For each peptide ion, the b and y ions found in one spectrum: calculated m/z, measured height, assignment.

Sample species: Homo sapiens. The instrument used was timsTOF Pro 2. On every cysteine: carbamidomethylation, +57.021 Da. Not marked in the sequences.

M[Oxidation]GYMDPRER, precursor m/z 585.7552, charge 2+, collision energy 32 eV
1023.468 = 9 y8 / 996.391 = 11 b8 /
803.383 = 17 y6 / 672.342 = 5 y5 /
614.195 = 14 b5 / 557.315 = 100 y4 /
499.168 = 47 b4 / 368.127 = 19 b3 /
304.162 = 10 y2

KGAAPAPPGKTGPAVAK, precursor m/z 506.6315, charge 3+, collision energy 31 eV
1190.689 = 14 y13 / 1093.636 = 16 y12 /
1022.599 = 16 y11 / 925.547 = 26 y10 /
828.494 = 4 y9 / 771.472 = 17 y8 /
747.415 = 9 b9 / 643.377 = 29 y7 /
631.367 = 15 y14^2 / 595.848 = 4 y13^2 /
593.341 = 26 b7 / 542.330 = 26 y6 /
511.803 = 26 y11^2 / 496.288 = 100 b6 /
485.308 = 26 y5 / 463.277 = 18 y10^2 /
425.251 = 22 b5 / 386.240 = 26 y8^2 /
328.198 = 52 b4 / 317.218 = 4 y3 /
218.150 = 19 y2

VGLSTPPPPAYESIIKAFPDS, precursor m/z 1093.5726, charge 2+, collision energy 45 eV
1631.832 = 21 y15 / 1534.779 = 40 y14 /
1522.815 = 75 b15 / 1409.731 = 21 b14 /
1106.573 = 63 y10 / 1080.572 = 100 b11 /
749.419 = 42 b8 / 664.330 = 44 y6 /
555.314 = 90 b6 / 465.198 = 63 y4 /
458.261 = 38 b5 / 318.130 = 56 y3 /
270.181 = 85 b3

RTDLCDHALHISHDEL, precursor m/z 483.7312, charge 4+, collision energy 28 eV
969.421 = 63 b8 / 761.325 = 90 b6 /
646.298 = 12 b5 / 610.285 = 66 b10^2 /
541.756 = 67 b9^2 / 486.267 = 63 b4 /
485.214 = 58 b8^2 / 449.695 = 11 b7^2 /
373.183 = 100 b3 / 357.177 = 23 y6^2

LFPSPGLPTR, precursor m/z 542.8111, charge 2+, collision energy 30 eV
824.462 = 52 y8 / 727.410 = 87 y7 /
640.378 = 100 y6 / 543.325 = 80 y5 /
373.219 = 37 y3